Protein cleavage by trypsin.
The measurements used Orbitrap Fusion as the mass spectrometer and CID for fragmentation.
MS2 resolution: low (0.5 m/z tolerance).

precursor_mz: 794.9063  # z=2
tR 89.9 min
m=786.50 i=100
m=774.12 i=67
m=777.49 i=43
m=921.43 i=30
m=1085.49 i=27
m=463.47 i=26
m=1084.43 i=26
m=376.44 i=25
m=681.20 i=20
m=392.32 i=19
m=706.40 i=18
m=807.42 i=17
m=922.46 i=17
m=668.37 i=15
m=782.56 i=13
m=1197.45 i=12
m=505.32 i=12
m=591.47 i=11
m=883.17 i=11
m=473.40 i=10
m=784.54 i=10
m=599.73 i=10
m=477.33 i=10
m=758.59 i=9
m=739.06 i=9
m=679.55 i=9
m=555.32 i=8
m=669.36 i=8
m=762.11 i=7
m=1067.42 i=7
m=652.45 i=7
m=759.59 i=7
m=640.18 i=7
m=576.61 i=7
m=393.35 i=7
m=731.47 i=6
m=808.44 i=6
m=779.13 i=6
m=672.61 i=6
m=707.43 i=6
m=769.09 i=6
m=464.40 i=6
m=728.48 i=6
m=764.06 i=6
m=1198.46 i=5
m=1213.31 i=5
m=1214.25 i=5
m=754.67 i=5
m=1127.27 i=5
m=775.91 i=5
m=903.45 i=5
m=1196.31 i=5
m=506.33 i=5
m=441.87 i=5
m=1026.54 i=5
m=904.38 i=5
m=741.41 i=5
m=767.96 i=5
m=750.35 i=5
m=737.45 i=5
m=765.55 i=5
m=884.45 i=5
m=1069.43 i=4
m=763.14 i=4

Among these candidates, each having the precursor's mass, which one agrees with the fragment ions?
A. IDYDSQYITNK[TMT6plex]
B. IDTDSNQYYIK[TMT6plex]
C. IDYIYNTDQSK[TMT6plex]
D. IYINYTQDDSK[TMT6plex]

C, namely IDYIYNTDQSK[TMT6plex].

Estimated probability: 0.99
Explained peaks: 921.43 [y6], 463.47 [y2], 1084.43 [y7], 376.44 [y1], 681.20 [y9++], 392.32 [b3], 706.40 [y4], 807.42 [y5], 922.46 [y6 iso1], 668.37 [b5], 782.56 [b6], 1197.45 [y8], 505.32 [b4], 591.47 [y3], 599.73 [y8++], 477.33 [a4], 669.36 [b5 iso1], 393.35 [b3 iso1], 808.44 [y5 iso1], 707.43 [y4 iso1], 464.40 [y2 iso1], 1198.46 [y8 iso1], 903.45 [y6-H2O], 506.33 [b4 iso1]